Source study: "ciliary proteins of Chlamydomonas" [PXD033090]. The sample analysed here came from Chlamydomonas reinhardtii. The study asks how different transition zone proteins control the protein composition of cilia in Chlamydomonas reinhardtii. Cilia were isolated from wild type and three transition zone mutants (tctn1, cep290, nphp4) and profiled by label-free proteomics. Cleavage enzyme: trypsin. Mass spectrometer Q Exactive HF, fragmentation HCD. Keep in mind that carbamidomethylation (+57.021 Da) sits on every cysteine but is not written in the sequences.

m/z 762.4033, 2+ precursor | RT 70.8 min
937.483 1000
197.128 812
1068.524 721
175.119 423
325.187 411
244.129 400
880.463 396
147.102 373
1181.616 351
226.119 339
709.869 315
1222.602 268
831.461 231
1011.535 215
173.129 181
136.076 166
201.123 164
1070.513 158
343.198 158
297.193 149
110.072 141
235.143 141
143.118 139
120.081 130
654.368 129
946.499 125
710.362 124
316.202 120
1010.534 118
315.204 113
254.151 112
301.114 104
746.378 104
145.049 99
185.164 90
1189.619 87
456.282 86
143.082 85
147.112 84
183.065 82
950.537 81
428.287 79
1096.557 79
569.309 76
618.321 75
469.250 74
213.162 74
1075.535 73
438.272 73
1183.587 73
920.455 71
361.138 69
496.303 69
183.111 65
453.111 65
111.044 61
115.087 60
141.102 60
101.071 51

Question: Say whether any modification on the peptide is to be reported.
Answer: Nope.

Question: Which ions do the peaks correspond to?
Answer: 175.119 (y1 +R), 496.303 (y4 +AHL), 654.368 (y6 +SA), 880.463 (y8 +PE), 937.483 (y9 +G), 469.250 (y9^2), 1068.524 (y10 +M), 1181.616 (y11 +L), 143.082 (b2 +AA), 244.129 (b3 +T), 343.198 (b4 +V), 456.282 (b5 +L), 920.455 (y9-17), 226.119 (b3-18), 325.187 (b4-18), 438.272 (b5-18), 569.309 (b6-18), 115.087 (a2), 315.204 (a4), 428.287 (a5), 173.129 (internal-TV-28), 183.111 (internal-TV-18), 185.164 (internal-VL-28), 201.123 (internal-TV), 213.162 (internal-VL), 110.072 (Imm-H)

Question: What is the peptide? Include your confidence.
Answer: AATVLMGPESAAHLR [firm, 99%]

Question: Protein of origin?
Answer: Flagellar associated protein (CHLRE_16g696050v5, A0A2K3CS70), residues 205 to 219.

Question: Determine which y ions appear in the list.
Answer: y1, y4, y6, y8, y9, y10 and y11.

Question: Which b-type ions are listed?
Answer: b2, b3, b4 and b5.

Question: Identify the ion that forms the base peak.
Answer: m/z: 937.483 | Ion: y9 | Description: the last 9 residues (GPESAAHLR), charge 1+